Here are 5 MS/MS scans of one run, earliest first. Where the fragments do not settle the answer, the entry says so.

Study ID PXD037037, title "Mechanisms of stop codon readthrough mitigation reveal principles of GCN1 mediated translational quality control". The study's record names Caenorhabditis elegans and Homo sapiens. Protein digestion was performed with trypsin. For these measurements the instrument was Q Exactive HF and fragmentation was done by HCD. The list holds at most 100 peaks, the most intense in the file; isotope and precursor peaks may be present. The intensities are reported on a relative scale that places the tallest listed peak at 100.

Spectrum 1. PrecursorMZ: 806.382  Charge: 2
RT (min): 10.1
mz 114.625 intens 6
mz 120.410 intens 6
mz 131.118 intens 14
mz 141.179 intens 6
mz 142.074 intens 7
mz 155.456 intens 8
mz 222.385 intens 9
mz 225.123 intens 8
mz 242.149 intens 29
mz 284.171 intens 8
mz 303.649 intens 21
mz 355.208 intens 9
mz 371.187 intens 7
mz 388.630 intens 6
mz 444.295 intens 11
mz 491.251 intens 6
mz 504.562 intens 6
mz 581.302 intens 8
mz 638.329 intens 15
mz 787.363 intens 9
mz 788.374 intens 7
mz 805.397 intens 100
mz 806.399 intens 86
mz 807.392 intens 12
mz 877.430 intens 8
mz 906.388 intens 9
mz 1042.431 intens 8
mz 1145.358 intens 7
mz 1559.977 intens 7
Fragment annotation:
  284.171 y2 +HK
  355.208 y3 +A
  581.302 y5 +PE
  638.329 y6 +G
  242.149 b2 +LQ
  371.187 b3 +E
  225.123 b2-NH3
Assignment: LQEAQM(ox)QQGPEAHK as its M+1 isotope [90%]
Molecular formula: C66H107N21O24S
Bonds covered: 6 of 13
Neutral mass: 1610.749 Da (M+1 peak)

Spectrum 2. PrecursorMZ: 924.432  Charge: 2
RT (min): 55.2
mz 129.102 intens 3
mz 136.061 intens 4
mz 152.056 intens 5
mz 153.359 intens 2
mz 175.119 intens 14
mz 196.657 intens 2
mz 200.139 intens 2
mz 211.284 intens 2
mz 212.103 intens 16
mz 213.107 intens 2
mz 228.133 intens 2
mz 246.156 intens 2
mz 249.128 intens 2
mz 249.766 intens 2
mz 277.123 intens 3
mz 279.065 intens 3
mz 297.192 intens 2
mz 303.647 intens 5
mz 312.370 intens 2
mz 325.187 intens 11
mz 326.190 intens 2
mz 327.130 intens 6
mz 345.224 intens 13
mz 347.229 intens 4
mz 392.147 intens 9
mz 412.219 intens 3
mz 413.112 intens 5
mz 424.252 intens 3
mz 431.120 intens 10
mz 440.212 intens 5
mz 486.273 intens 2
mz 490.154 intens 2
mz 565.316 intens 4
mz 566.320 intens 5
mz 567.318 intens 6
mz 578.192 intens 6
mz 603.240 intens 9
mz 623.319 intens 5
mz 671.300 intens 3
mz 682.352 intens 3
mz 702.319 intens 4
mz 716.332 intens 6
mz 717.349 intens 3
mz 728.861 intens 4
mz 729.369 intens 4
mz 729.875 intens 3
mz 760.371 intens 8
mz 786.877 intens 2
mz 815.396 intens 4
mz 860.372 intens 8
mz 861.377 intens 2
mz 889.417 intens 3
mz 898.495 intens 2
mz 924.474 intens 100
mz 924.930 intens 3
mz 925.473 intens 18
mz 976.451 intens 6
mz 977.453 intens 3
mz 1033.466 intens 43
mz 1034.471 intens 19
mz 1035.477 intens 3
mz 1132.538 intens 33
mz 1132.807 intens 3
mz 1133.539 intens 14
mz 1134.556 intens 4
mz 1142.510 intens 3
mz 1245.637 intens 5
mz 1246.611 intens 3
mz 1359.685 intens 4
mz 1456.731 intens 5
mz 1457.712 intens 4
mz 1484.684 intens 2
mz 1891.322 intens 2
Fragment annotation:
  175.119 y1 +R
  246.156 y2 +A
  345.224 y3 +V
  623.319 y5 +YD
  760.371 y6 +H
  889.417 y7 +E
  976.451 y8 +S
  1033.466 y9 +G
  1132.538 y10 +V
  1245.637 y11 +I
  1359.685 y12 +N
  1456.731 y13 +P
  728.861 y13²⁺
  277.123 b2 +IM(diox)
  392.147 b3 +D
  603.240 b5 +PN
  716.332 b6 +I
  815.396 b7 +V
  249.128 a2
  200.139 internal NI-CO
  212.103 internal PN
  228.133 internal NI
  279.065 internal M(diox)D
  325.187 internal PNI
  327.130 internal DPN
  424.252 internal PNIV
  440.212 internal DPNI
  213.107 internal PN isotope
  326.190 internal PNI isotope
  729.369 y13²⁺ isotope
  729.875 y13²⁺ 2nd isotope
  977.453 y8 isotope
  1034.471 y9 isotope
  1035.477 y9 2nd isotope
  1133.539 y10 isotope
Assignment: IM(diox)DPNIVGSEHYDVAR [90%]
Molecular formula: C78H122N22O28S
Bonds covered: 13 of 15
Neutral mass: 1846.849 Da

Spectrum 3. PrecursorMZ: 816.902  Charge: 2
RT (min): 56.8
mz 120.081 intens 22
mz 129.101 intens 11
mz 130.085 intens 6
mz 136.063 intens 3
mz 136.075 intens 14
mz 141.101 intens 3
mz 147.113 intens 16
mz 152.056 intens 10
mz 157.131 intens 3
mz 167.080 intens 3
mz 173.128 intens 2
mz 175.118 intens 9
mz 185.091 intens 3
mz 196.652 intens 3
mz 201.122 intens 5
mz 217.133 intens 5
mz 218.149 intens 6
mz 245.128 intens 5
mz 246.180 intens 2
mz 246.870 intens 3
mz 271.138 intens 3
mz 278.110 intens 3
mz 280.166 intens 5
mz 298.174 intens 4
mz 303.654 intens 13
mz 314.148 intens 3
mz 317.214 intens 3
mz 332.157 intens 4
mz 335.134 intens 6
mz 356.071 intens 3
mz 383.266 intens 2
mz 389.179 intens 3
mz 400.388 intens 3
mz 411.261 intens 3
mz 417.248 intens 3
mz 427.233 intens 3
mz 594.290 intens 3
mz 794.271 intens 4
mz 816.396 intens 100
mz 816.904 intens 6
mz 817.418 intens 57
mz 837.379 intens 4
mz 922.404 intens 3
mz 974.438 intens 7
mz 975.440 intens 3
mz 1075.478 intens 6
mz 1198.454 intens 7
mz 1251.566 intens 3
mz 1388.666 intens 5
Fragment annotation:
  147.113 y1 +K
  218.149 y2 +A
  317.214 y3 +V
  594.290 y5 +NM(diox)
  837.379 y7 +NE
  974.438 y8 +H
  1075.478 y9 +T
  1388.666 y12 +SLL
  245.128 b2 +FP
  332.157 b3 +S
  129.101 y1-H2O
  130.085 y1-NH3
  201.122 y2-NH3
  314.148 b3-H2O
  427.233 b4-H2O
  217.133 a2
  816.904 prec²⁺
  167.080 internal PS-H2O
  185.091 internal PS
  280.166 internal PSL-H2O
  298.174 internal PSL
  411.261 internal PSLL
  120.081 immonium F
  975.440 y8 isotope
Assignment: FPSLLTHNENM(diox)VAK [85%] / other [15%]
Molecular formula: C71H113N19O23S
Bonds covered: 9 of 13
Neutral mass: 1631.789 Da

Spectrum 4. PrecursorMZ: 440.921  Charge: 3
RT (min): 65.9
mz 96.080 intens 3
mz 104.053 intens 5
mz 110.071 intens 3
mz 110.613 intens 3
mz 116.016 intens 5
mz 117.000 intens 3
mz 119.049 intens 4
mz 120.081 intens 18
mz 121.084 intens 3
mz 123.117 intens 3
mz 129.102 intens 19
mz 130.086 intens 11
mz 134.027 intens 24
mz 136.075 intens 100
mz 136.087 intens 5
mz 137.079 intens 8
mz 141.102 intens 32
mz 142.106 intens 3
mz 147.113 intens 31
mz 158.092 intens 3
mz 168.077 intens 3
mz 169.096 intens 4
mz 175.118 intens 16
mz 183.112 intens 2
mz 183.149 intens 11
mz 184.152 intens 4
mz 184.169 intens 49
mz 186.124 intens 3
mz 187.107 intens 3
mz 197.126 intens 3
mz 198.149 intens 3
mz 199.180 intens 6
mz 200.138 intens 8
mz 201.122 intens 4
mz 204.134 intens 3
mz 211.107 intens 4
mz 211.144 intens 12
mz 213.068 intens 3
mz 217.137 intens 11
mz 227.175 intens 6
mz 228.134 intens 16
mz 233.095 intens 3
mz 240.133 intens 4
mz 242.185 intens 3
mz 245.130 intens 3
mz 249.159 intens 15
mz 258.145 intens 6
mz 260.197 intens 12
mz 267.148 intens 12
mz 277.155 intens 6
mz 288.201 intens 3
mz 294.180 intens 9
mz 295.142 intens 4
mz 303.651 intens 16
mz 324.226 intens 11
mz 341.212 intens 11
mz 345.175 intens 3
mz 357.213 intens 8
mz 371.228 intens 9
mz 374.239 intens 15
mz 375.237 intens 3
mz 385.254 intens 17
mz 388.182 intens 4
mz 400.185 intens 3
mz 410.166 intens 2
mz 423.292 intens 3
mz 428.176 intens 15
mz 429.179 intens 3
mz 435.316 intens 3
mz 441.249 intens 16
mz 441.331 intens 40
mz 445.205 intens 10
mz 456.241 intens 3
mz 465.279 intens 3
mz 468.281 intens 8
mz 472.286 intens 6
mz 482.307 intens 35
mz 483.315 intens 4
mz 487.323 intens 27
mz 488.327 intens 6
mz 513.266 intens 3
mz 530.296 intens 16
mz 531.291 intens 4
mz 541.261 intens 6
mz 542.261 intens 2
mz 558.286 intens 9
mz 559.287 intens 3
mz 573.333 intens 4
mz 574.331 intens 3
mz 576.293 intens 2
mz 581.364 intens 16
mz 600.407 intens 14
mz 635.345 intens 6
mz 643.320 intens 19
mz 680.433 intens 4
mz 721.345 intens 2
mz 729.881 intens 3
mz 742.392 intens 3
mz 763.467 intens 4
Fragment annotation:
  147.113 y1 +K
  260.197 y2 +L
  374.239 y3 +N
  487.323 y4 +I
  600.407 y5 +I
  763.467 y6 +Y
  388.182 b3 +K(cam)SD
  445.205 b4 +G
  558.286 b5 +I
  721.345 b6 +Y
  129.102 y1-H2O
  130.086 y1-NH3
  242.185 y2-H2O
  357.213 y3-NH3
  428.176 b4-NH3
  541.261 b5-NH3
  530.296 a5
  136.075 immonium Y
  137.079 immonium Y isotope
  429.179 b4-NH3 isotope
  488.327 y4 isotope
  542.261 b5-NH3 isotope
  559.287 b5 isotope
Assignment: K(cam)SDGIYIINLK [50%] / (cam)-KSDGIYIINLK [25%] / other [25%]
Neutral mass: 1319.741 Da

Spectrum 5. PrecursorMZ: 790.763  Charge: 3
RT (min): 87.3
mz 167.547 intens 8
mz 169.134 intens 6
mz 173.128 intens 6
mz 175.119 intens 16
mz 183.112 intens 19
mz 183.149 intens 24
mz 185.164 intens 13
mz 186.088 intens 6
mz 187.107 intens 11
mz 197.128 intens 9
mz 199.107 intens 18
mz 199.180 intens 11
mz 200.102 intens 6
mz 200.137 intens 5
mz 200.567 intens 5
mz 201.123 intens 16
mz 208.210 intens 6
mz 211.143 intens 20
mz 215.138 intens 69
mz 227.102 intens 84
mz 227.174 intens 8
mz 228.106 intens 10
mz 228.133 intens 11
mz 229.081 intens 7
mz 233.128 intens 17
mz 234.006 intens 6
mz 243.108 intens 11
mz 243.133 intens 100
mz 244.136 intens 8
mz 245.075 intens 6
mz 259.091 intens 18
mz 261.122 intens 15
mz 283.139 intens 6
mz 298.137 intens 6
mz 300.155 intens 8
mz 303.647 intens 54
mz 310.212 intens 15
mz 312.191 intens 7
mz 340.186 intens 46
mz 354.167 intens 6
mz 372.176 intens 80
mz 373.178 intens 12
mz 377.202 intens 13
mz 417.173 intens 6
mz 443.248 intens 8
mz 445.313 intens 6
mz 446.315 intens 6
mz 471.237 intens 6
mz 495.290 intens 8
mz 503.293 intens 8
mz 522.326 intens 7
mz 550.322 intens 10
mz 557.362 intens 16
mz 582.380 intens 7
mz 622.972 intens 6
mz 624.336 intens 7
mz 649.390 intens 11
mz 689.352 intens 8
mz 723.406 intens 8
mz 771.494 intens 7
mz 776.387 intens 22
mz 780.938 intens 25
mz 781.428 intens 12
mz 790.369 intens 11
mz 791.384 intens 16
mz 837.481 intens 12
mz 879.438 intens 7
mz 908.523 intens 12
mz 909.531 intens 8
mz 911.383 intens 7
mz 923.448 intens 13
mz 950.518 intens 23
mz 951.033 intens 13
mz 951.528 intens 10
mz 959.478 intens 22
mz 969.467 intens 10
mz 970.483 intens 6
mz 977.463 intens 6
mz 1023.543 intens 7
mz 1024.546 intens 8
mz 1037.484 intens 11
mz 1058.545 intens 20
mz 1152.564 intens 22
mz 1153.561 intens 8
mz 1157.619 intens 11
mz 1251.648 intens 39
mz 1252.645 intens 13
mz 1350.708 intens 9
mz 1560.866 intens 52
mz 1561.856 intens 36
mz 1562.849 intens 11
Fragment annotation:
  495.290 y4
  624.336 y5 +E
  723.406 y6 +V
  908.523 y7 +K(cam)
  1023.543 y8 +D
  1251.648 y10 +VE
  1350.708 y11 +V
  1560.866 y13 +PL
  780.938 y13²⁺
  837.481 y14²⁺ +L
  950.518 y16²⁺ +PE
  243.133 b2 +IE
  372.176 b3 +E
  471.237 b4 +V
  354.167 b3-H2O
  215.138 a2
  443.248 a4
  310.212 internal PLV
  340.186 internal PEL
  550.322 internal PELPL
  649.390 internal PELPLV
  244.136 b2 isotope
  373.178 b3 isotope
  909.531 y7 isotope
  1024.546 y8 isotope
  1252.645 y10 isotope
  1561.856 y13 isotope
  1562.849 y13 2nd isotope
Assignment: IEEVPELPLVVEDK(cam)VEGYKK [75%] / other [25%]
Neutral mass: 2369.267 Da